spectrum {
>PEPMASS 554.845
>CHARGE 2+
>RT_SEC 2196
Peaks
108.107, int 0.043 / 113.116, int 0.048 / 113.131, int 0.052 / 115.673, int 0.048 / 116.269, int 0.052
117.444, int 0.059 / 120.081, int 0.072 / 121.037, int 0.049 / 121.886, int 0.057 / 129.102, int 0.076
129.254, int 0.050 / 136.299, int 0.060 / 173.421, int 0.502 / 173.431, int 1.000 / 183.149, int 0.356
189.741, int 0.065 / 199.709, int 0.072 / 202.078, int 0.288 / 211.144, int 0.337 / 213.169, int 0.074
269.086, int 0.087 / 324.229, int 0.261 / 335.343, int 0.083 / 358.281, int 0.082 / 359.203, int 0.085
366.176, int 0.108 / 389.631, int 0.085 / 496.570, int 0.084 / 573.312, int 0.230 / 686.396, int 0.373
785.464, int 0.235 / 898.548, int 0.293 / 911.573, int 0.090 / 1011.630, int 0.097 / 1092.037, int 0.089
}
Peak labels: 573.312 (y6); 686.396 (y7 +L); 785.464 (y8 +V); 898.548 (y9 +L); 1011.630 (y10 +L); 211.144 (b2 +PL); 324.229 (b3 +L); 183.149 (a2)
Sequence: PLLVLAANAAR - high, 99%
Modified residues: none; Explained intensity: 39%; Bonds covered: 5 of 10; Protein's organism: Salmo salar; Cleavage: one end was not made by the enzyme

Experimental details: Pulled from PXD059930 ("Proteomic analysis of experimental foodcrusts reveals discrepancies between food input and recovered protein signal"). Cleaved with trypsin. MS instrument: Orbitrap Fusion | fragmentation: HCD.